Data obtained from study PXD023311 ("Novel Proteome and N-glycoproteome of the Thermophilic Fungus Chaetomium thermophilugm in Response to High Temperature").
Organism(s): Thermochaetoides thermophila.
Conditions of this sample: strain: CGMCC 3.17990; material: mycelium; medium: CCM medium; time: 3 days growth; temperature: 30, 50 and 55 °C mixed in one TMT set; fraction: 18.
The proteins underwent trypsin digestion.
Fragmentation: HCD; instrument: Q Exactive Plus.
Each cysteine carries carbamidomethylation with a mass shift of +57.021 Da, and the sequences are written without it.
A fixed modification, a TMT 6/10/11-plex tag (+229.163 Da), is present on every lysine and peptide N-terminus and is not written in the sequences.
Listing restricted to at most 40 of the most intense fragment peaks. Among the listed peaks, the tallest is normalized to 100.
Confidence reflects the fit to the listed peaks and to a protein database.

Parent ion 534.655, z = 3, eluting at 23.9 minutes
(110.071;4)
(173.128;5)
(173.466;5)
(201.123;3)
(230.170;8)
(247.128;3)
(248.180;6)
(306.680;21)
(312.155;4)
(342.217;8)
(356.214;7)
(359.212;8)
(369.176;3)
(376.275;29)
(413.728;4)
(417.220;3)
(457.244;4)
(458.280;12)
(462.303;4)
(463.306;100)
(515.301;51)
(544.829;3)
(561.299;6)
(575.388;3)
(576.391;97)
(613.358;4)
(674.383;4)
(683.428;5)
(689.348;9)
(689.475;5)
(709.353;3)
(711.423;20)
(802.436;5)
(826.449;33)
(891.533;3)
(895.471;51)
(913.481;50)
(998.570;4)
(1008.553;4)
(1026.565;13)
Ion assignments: 173.13 (internal SI-CO), 201.12 (internal SI), 230.17 (whole tag), 312.16 (internal PVD), 359.21 (b1+), 369.18 (internal GPVD), 376.28 (y1+), 458.28 (b2+), 463.31 (y2+), 515.30 (b3+), 576.39 (y3+), 683.43 (a5+), 689.48 (y4+), 711.42 (b5+), 826.45 (b6+), 891.53 (y6+), 895.47 (b7-H2O+), 913.48 (b7+), 998.57 (a8+), 1008.55 (b8-H2O+), 1026.57 (b8+)
Interpretation: EVGPVDSIISK
Assignment confidence: 99%
Mods: only the fixed ones
Elemental formula: C66[13C]8H126N14[15N]2O22
Intensity explained: 83%
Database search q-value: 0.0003
Precursor neutral mass: 1600.943 Da